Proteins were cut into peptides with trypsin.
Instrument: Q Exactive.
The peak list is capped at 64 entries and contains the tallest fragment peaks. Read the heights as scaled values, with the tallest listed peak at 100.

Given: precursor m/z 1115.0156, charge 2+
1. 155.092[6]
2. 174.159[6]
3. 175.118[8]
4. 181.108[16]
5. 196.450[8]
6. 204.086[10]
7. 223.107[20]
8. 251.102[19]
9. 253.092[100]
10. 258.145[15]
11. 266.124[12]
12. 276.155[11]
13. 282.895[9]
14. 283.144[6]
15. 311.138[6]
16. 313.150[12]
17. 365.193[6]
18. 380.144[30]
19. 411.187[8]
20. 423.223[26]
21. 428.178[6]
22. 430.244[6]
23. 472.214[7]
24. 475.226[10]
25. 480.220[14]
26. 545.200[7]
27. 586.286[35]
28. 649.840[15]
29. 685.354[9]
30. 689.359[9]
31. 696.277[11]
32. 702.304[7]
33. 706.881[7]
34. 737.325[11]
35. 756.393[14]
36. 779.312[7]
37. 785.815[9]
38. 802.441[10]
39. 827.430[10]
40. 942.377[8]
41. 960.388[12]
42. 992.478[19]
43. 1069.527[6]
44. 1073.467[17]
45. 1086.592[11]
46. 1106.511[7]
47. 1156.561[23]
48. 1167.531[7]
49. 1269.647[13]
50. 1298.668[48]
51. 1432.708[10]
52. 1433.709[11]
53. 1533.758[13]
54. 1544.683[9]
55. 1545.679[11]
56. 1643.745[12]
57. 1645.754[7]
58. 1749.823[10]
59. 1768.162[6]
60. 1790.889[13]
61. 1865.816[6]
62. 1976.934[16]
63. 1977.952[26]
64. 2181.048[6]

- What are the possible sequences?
  1. HDPTNMTYISNQAAVYFEK, 0.99

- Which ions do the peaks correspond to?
  253.09 is b2, 258.15 is y2-H2O, 276.16 is y2, 283.14 is internal YF-CO, 311.14 is internal YF, 313.15 is internal PTN, 423.22 is y3, 428.18 is internal DPTN, 586.29 is y4, 685.35 is y5, 696.28 is b6, 737.33 is b13^2, 756.39 is y6, 779.31 is b7-H2O, 827.43 is y7, 942.38 is b8-H2O, 960.39 is b8, 1069.53 is y9, 1073.47 is b9, 1106.51 is precursor-NH3^2, 1156.56 is y10, 1269.65 is y11, 1432.71 is y12, 1433.71 is y12 13C, 1533.76 is y13, 1544.68 is b14, 1545.68 is b14 13C, 1643.75 is b15, 1976.93 is y17, 1977.95 is y17 13C

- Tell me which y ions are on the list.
  y2, y3, y4, y5, y6, y7, y9, y10, y11, y12, y13 and y17.

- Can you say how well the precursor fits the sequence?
  Theoretical m/z = 1115.0177, thus error = -1.9 ppm.

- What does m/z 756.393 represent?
  The peak at m/z 756.393 is assigned to y6, which represents the last 6 residues (AVYFEK), charge 1+.